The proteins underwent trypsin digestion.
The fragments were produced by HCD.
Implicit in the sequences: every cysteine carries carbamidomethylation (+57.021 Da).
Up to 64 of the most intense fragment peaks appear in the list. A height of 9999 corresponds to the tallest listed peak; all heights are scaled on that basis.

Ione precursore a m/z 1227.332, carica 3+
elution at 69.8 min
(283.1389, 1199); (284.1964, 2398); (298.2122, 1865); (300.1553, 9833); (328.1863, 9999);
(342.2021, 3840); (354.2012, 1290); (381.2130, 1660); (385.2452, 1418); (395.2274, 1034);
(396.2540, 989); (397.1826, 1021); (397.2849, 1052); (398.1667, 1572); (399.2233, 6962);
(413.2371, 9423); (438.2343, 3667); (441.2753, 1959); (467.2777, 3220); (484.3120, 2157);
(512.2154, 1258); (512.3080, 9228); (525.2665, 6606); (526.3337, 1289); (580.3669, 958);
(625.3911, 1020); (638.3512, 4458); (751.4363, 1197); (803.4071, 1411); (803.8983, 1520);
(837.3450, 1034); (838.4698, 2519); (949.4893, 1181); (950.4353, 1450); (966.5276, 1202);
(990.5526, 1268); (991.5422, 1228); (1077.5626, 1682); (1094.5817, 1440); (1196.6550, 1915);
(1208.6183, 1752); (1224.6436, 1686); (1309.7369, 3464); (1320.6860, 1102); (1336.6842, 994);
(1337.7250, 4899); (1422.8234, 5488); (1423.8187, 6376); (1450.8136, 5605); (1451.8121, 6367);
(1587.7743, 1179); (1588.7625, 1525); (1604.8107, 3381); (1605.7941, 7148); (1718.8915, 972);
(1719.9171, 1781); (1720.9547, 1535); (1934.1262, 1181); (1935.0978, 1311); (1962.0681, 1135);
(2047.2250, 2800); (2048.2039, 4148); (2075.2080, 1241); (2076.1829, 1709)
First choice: VLDLAIPVNRPGQIQSFLLPGN[Deamidated]QNQQSILSGFSK [75%]; or VLDLAIPVNRPGQIQSFLLPGNQ[Deamidated]NQQSILSGFSK [5%]
Same sequence; the site is what is uncertain.
Precursor neutral mass: 3678.974 Da
Fragment ions (first sequence): internal PGQ at 283.1389; internal LAI at 298.2122; internal DLA at 300.1553; b3+ at 328.1863; internal LDL at 342.2021; y3+ at 381.2130; internal PGN[Deamidated]Q at 398.1667; internal LDLA at 413.2371; y4+ at 438.2343; b4+ at 441.2753; a5+ at 484.3120; b5+ at 512.3080; y5+ at 525.2665; b6+ at 625.3911; y6+ at 638.3512; y7+ at 751.4363; y15++ at 803.4071; y8+ at 838.4698; y9-NH3+ at 949.4893; y9+ at 966.5276; y10-NH3+ at 1077.5626; y10+ at 1094.5817; y11+ at 1208.6183; y12+ at 1336.6842; y15-H2O+ at 1587.7743; y15-NH3+ at 1588.7625; y15+ at 1605.7941; y16+ at 1718.8915; b19+ at 2075.2080